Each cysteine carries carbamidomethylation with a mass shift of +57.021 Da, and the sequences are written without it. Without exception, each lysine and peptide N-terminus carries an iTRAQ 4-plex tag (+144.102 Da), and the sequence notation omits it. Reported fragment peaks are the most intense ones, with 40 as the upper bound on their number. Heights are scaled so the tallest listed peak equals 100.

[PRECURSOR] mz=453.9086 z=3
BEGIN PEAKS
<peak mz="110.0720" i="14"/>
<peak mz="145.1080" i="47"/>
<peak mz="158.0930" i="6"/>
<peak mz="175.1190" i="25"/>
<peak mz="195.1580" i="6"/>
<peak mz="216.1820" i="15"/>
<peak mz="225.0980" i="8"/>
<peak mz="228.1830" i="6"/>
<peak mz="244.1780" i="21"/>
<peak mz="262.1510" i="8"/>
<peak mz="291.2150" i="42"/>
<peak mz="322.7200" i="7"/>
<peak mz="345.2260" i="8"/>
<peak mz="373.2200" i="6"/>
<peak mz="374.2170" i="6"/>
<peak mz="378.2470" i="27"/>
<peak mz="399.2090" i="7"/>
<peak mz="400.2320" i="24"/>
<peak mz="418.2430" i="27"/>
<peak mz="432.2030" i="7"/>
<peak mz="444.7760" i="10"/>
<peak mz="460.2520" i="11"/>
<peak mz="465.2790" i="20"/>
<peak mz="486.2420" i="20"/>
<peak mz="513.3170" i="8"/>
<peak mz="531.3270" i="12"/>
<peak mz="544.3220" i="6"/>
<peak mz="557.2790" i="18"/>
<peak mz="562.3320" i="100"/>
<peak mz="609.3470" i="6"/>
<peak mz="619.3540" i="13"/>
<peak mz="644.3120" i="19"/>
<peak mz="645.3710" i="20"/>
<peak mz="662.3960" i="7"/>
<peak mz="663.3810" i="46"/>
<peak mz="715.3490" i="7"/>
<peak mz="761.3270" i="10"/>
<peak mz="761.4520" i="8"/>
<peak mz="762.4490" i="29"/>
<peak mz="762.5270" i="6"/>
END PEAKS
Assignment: TATINASASHSR (prob. 0.99)
PTMs: only the fixed ones
Elemental formula: C52[13C]3H94N19[15N]O20
Error: +1.1 ppm
Cleavages seen: 9 of 11
Protein's organism: Mus musculus
Neutral mass: 1358.704 Da
Residues whose order the peaks leave open: T1-T3
Ion assignments:
BEGIN PEAKS
<peak mz="110.0720" i="14"/> <Imm-H>
<peak mz="145.1080" i="47"/> <intact tag>
<peak mz="158.0930" i="6"/> <y1-NH3>
<peak mz="175.1190" i="25"/> <y1>
<peak mz="195.1580" i="6"/> <none>
<peak mz="216.1820" i="15"/> <none>
<peak mz="225.0980" i="8"/> <none>
<peak mz="228.1830" i="6"/> <none>
<peak mz="244.1780" i="21"/> <none>
<peak mz="262.1510" i="8"/> <y2>
<peak mz="291.2150" i="42"/> <none>
<peak mz="322.7200" i="7"/> <none>
<peak mz="345.2260" i="8"/> <none>
<peak mz="373.2200" i="6"/> <none>
<peak mz="374.2170" i="6"/> <none>
<peak mz="378.2470" i="27"/> <none>
<peak mz="399.2090" i="7"/> <y3>
<peak mz="400.2320" i="24"/> <b3-H2O>
<peak mz="418.2430" i="27"/> <b3>
<peak mz="432.2030" i="7"/> <none>
<peak mz="444.7760" i="10"/> <none>
<peak mz="460.2520" i="11"/> <none>
<peak mz="465.2790" i="20"/> <none>
<peak mz="486.2420" i="20"/> <y4>
<peak mz="513.3170" i="8"/> <b4-H2O>
<peak mz="531.3270" i="12"/> <b4>
<peak mz="544.3220" i="6"/> <none>
<peak mz="557.2790" i="18"/> <y5>
<peak mz="562.3320" i="100"/> <none>
<peak mz="609.3470" i="6"/> <none>
<peak mz="619.3540" i="13"/> <none>
<peak mz="644.3120" i="19"/> <y6>
<peak mz="645.3710" i="20"/> <b5>
<peak mz="662.3960" i="7"/> <none>
<peak mz="663.3810" i="46"/> <none>
<peak mz="715.3490" i="7"/> <y7>
<peak mz="761.3270" i="10"/> <none>
<peak mz="761.4520" i="8"/> <none>
<peak mz="762.4490" i="29"/> <none>
<peak mz="762.5270" i="6"/> <none>
END PEAKS

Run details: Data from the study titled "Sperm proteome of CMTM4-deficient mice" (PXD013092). This sample is of Mus musculus origin. Conditions of this sample: material: sperm; itraq mix: Cmtm4 knockout and wild type. Enzymatic digestion was performed using trypsin. The mass spectrometer was Q Exactive.